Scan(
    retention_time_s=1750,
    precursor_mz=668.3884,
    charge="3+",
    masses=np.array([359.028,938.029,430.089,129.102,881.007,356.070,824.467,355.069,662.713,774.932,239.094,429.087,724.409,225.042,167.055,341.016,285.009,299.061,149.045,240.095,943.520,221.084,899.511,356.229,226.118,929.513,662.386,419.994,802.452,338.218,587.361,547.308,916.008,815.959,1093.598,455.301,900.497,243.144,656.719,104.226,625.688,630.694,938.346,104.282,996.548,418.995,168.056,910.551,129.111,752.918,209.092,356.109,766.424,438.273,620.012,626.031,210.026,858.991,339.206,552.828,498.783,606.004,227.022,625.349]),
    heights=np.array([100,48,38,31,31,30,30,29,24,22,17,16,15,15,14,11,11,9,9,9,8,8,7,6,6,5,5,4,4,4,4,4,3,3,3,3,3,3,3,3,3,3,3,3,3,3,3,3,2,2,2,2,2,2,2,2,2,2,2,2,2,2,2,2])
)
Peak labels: y6 587.361 | y8 +SQ 802.452 | y9 +P 899.511 | y10 +P 996.548 | y10²⁺ 498.783 | y11²⁺ +P 547.308 | y14²⁺ +PRT 724.409 | y15²⁺ +T 774.932 | y16²⁺ +V 824.467 | y17²⁺ +I 881.007 | y18²⁺ +N 938.029 | y18³⁺ 625.688 | b2 +KN 243.144 | b3 +I 356.229 | b4 +V 455.301 | b8 910.551 | b10²⁺ +PP 552.828 | y15-NH3²⁺ 766.424 | y16-NH3²⁺ 815.959 | y18-NH3²⁺ 929.513 | b2-NH3 226.118 | b3-H2O 338.218 | b3-NH3 339.206 | b4-NH3 438.273 | parent-H2O³⁺ 662.386 | parent-NH3³⁺ 662.713
Ranked matches:
- KNIVTPRTPPPSQGKGRGL [almost certain]
Modifications: none
Monoisotopic mass: 2002.1436 Da
Intensity explained: 37%
Protein match: Myelin basic protein (MBP, P02686)
Position in protein: 225-243
Organism: Homo sapiens
Precursor neutral mass: 2002.143 Da

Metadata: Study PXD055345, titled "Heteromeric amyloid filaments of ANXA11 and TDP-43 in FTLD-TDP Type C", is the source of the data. The analysed material came from Homo sapiens. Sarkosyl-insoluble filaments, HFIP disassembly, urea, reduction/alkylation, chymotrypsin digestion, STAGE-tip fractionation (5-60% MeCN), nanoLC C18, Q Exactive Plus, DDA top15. Experimental condition: material: prefrontal cortex, sarkosyl-insoluble filament extract; clinical group: FTLD-TDP type C; extract: sarkosyl-insoluble, chymotrypsin digest; fraction: 5. Proteolysis: chymotrypsin. Instrument used: Q Exactive Plus. Fragmentation used: HCD.